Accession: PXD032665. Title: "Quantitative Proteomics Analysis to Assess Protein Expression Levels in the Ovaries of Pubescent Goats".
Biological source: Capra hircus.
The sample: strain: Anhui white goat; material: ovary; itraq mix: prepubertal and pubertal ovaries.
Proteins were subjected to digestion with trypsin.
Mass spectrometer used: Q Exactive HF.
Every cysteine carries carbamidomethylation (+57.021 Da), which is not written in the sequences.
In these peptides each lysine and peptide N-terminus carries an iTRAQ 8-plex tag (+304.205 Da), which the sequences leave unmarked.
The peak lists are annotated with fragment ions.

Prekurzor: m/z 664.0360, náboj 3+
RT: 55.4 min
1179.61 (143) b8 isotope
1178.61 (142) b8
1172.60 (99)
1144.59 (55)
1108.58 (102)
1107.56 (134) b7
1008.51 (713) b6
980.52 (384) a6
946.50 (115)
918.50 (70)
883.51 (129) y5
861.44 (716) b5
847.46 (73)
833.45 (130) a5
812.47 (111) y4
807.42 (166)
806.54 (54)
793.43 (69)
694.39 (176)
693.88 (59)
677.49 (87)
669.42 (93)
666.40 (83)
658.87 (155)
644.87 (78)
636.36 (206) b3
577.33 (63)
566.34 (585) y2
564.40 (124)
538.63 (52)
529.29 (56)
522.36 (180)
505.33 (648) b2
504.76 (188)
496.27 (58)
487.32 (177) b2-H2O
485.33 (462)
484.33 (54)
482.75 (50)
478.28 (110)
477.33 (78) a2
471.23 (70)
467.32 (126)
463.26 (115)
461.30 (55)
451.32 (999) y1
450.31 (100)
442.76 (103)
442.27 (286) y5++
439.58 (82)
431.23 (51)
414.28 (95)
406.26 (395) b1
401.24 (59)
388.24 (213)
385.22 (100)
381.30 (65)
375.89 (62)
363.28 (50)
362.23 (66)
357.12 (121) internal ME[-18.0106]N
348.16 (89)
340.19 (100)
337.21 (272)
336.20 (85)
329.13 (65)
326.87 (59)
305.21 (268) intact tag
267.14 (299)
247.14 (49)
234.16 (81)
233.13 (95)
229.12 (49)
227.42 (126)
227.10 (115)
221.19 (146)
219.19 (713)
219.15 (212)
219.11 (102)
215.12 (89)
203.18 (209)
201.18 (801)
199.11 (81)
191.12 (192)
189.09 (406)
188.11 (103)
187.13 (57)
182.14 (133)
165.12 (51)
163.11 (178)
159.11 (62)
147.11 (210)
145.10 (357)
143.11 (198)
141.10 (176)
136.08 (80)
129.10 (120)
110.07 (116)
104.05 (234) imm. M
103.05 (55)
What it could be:
- TVME[-18.0106]NFVAFVDK | good, 90%
Modifications: dehydration on E4
Calculated monoisotopic mass: 1989.0855 Da
Error: +0.3 ppm
Intensity explained: 38%
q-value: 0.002
Measured neutral mass: 1989.086 Da
Order not fixed by the main ion series: E4-N5, F9-V10